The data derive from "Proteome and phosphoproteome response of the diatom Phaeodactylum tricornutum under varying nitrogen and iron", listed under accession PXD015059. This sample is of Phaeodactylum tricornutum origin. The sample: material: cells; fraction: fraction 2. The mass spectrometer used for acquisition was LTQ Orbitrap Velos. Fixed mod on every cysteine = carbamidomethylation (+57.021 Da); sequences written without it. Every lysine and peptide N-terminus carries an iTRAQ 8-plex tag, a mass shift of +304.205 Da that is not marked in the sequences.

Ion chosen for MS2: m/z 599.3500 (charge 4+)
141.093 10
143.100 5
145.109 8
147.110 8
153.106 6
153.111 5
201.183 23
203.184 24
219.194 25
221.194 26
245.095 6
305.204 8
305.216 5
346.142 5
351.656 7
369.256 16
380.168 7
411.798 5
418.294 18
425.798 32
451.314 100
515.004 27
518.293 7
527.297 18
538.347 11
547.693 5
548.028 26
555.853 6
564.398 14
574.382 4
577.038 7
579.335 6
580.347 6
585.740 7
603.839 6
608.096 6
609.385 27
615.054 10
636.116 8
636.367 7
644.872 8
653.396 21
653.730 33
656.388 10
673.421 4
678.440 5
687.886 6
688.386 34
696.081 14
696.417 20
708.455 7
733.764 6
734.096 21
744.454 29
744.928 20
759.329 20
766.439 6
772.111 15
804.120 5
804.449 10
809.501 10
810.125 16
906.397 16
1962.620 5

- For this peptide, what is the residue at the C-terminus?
  Lysine, i.e. K.

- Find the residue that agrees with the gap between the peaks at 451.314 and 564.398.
  The match is leucine or isoleucine (L/I): gap 113.084, residue mass 113.084.

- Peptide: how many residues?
  Length: 13 residues.

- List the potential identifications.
  KIGDHEEARADLK (very high, 99%)

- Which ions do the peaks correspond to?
  y1	451.314
b2++	425.798
b1++	369.256
y2	564.398
b6++	644.872
cleaved tag	305.204
b5++	580.347